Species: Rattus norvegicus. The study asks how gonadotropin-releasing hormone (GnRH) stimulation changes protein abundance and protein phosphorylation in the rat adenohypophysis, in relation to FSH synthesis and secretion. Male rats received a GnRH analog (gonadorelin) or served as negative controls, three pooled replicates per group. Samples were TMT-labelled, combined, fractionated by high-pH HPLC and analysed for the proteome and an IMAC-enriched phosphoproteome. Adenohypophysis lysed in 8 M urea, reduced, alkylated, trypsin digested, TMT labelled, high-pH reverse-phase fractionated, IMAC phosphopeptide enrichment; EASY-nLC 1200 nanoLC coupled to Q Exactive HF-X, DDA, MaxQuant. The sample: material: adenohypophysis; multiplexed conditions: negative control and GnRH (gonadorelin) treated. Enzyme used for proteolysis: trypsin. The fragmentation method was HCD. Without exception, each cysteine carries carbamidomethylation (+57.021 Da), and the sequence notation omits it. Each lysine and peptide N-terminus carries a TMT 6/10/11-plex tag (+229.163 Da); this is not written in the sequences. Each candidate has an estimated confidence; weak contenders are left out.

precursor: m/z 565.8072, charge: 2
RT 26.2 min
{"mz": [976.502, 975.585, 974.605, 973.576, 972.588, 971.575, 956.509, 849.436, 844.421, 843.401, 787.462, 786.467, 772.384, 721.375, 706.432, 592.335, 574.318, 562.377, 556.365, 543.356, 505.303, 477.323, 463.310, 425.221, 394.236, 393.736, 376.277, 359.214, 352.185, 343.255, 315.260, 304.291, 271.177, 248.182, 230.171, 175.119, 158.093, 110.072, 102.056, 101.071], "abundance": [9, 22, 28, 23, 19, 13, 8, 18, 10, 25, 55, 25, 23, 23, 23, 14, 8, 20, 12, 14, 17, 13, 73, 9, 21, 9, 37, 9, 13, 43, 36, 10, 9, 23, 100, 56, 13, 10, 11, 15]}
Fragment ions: y1 (175.12) | b1 (359.21) | b4 (772.38) | b5 (843.40) | b6 (956.51) | y1-NH3 (158.09) | y2-NH3 (271.18) | imm(E) (102.06) | intact tag (230.17)
Assignment: EYYSALR (fairly high)
PTMs: only the fixed ones
Precursor error: +2.5 ppm
Matched intensity: 28%
Bonds covered: 4 of 6
Measured neutral mass: 1129.600 Da
Residues whose order the peaks leave open: Y2-S4
Another precursor seems to contribute: FQSEQAAGSVSK, charge 3, m/z 566.31; its peaks: y1 (376.28) | y2 (463.31) | b2 (505.30) | y3 (562.38) | b3 (592.34) | y5 (706.43) | b4 (721.38) | b5 (849.44)